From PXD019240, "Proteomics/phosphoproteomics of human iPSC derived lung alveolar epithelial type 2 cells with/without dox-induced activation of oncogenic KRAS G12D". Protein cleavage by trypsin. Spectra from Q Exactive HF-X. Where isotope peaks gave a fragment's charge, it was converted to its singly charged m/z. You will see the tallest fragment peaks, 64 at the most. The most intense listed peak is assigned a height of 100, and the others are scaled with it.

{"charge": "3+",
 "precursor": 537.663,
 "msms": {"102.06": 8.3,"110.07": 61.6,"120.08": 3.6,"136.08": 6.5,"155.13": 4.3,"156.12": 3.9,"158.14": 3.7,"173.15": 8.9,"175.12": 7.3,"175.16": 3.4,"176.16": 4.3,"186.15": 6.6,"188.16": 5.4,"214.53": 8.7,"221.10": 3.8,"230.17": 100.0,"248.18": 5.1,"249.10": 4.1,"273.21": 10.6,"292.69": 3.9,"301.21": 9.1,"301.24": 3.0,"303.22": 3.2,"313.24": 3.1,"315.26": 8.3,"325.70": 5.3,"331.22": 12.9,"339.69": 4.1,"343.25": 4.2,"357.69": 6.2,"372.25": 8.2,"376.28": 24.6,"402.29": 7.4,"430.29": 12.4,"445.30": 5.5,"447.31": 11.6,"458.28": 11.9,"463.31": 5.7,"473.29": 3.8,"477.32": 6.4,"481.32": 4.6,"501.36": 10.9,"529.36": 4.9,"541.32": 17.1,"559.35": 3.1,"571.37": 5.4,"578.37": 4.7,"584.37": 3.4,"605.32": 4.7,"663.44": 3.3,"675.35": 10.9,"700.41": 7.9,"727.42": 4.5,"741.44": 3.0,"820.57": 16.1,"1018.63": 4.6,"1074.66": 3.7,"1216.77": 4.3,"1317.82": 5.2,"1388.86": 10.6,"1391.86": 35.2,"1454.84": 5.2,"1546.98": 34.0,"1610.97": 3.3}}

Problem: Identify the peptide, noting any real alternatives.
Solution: (tmt)-TVVM(ox)DK(tmt)SK(tmt)
Posterior probability: 99%
Could also be: n/a

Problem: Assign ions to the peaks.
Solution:
ion	m/z
y1	376.28
y2	463.31
y3	820.57
b1	331.22
b2	430.29
b3	529.36
y2-H2O	445.30
y5-CH4SO	1018.63
y7-CH4SO	1216.77
b5-CH4SO	727.42
a1	303.22
a2	402.29
a3	501.36
precursor	1610.97
whole tag	230.17

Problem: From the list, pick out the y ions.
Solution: y1, y2 and y3.

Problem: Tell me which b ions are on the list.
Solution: b1, b2 and b3.